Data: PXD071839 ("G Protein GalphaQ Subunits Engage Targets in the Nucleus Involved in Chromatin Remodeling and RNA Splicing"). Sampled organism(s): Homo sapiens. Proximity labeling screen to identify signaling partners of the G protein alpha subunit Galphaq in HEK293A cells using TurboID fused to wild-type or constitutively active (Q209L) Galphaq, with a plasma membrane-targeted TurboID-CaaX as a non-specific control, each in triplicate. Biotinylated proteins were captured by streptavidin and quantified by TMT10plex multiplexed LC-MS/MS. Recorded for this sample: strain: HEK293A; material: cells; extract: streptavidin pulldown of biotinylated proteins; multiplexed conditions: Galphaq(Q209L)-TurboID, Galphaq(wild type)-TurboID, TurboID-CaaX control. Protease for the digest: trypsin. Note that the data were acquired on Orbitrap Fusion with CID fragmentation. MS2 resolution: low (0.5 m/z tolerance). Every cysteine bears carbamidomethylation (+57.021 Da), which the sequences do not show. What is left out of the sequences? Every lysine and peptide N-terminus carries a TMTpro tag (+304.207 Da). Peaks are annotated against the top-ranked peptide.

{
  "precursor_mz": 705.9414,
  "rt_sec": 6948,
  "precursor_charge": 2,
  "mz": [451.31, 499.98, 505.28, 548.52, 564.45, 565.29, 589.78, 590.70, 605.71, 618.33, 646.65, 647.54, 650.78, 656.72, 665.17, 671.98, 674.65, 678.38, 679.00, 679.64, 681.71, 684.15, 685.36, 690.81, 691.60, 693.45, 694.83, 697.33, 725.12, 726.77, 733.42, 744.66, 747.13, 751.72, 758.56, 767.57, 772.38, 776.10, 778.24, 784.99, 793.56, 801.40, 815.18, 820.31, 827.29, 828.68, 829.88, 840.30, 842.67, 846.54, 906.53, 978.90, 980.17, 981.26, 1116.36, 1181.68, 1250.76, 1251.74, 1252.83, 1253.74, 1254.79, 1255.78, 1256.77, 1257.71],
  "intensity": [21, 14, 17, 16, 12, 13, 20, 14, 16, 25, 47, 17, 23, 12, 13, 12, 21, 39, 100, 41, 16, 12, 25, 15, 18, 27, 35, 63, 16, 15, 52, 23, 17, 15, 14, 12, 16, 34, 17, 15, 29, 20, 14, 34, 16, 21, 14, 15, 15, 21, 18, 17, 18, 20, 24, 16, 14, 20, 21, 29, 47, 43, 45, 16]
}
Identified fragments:
  451.31 y1 +K
  565.29 y2 +N
  678.38 y3 +L
  793.56 y4 +D
  906.53 y5 +I
  505.28 b2 +SL
  618.33 b3 +I
  733.42 b4 +D
  846.54 b5 +L
  697.33 prec-H2O++
Match: SLIDLNK (good, 90%)
Modifications: only the fixed ones; Formula: C51[13C]14H113N11[15N]4O18; Precursor error: -4.0 ppm; Explained intensity: 20%; Bond coverage: 5 of 6; Measured neutral mass: 1409.868 Da